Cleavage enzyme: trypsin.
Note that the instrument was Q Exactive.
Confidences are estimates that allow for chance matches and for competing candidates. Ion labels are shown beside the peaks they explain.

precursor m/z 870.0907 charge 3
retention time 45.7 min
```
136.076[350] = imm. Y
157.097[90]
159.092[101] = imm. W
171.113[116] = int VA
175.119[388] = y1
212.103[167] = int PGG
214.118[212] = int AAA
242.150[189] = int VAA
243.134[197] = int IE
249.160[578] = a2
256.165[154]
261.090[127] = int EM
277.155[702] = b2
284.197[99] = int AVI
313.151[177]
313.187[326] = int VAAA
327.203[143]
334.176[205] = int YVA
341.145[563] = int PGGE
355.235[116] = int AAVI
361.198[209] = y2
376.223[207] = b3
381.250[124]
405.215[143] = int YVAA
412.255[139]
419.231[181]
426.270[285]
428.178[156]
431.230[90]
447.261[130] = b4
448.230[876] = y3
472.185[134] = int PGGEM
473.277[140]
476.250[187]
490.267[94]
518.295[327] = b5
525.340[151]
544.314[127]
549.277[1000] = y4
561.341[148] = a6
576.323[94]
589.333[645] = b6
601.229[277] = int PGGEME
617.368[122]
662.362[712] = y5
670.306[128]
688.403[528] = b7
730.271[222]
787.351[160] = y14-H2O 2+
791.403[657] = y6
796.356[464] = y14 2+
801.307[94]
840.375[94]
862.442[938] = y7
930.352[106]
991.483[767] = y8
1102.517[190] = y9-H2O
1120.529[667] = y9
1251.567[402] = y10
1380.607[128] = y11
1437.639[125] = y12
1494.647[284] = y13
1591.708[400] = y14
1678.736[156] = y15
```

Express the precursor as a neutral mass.
Multiplying (m/z − 1.00728) by 3 gives a neutral mass of 2607.250 Da.

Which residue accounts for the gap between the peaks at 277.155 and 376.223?
The observed gap, 99.068, agrees with the residue mass of valine (V), 99.068.

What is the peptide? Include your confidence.
  LYVAAAVIESPGGEMEEAELTSWR (99%)